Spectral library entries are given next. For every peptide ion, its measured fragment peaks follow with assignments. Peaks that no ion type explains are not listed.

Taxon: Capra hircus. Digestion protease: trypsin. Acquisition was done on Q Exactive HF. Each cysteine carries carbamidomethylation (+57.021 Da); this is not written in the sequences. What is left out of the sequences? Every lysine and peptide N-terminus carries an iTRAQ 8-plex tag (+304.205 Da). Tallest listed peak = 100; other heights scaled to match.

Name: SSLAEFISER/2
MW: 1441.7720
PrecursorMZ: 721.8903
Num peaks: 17
102.06 25 imm. E
112.09 27 imm. R-NH3
158.09 27 y1-NH3
175.12 100 y1
305.21 16 whole tag
374.17 23 y3-NH3
391.19 14 y3
392.24 21 b1
461.26 21 b2-H2O
479.28 18 b2
592.35 27 b3
651.35 44 y5
663.39 27 b4
792.44 52 b5
851.42 21 y7
939.51 23 b6
1051.53 27 y9
Probability correct: 0.99

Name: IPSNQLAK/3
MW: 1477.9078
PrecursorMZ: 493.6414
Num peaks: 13
101.07 10 imm. Q
299.13 10 int. PSN
305.21 23 whole tag
390.30 12 a1
418.29 100 b1
427.19 9 int. PSNQ
451.31 26 y1
522.35 35 y2
584.36 4 b3-H2O
602.37 4 b3
635.43 7 y3
716.42 6 b4
844.47 5 b5
Probability correct: 0.99

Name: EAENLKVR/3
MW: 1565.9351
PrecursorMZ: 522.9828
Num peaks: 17
102.06 31 imm. E
112.09 13 imm. R-NH3
158.09 16 y1-NH3
175.12 100 y1
274.19 15 y2
305.21 30 whole tag
434.25 66 b1
467.31 13 y5²⁺
505.29 28 b2
567.35 19 y7²⁺
634.33 26 b3
647.38 17 b6²⁺
706.48 12 y3
748.37 45 b4
861.46 16 b5
933.61 12 y5
1133.68 18 y7
Probability correct: 0.99

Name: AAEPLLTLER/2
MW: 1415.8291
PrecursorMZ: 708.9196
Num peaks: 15
102.06 13 imm. E
158.09 9 y1-NH3
175.12 76 y1
324.23 16 int. PLL
376.25 69 b1
411.22 12 int. AEPL
425.27 14 int. PLLT
447.28 27 b2
518.29 14 y4
576.33 49 b3
631.38 14 y5
786.47 21 b5
841.51 100 y7
970.55 18 y8
1041.59 48 y9
Probability correct: 0.99